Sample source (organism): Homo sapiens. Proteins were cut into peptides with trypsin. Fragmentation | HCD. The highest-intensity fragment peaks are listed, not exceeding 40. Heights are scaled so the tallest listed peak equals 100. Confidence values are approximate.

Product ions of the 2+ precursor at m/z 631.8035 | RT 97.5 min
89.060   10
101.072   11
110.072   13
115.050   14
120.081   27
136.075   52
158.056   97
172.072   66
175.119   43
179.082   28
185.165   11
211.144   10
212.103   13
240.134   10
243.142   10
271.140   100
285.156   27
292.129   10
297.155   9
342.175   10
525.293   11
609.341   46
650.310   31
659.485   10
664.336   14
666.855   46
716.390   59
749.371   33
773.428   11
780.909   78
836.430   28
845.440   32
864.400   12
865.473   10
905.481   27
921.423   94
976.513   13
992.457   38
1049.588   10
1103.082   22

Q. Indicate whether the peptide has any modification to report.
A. Yes, record carbamylation on the N-terminus and carbamidomethylation on C7.

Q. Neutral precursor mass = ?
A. (m/z − 1.00728) × 2 = 1261.592 Da.

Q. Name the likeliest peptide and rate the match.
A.
1. (carb)-NLAGDVC(cam)AIMR	0.99

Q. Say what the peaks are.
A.
| m/z | ion |
|---|---|
| 158.056 | b1 |
| 175.119 | y1 |
| 243.142 | a2 |
| 271.140 | b2 |
| 342.175 | b3 |
| 650.310 | y5 |
| 749.371 | y6 |
| 864.400 | y7 |
| 921.423 | y8 |
| 992.457 | y9 |

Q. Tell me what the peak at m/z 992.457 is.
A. m/z 992.457 corresponds to y9, i.e. the last 9 residues (AGDVCAIMR), charge 1+.

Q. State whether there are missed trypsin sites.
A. None present.

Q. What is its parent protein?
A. SWI/SNF complex subunit SMARCC2 (SMARCC2, Q8TAQ2), residues 489 to 499.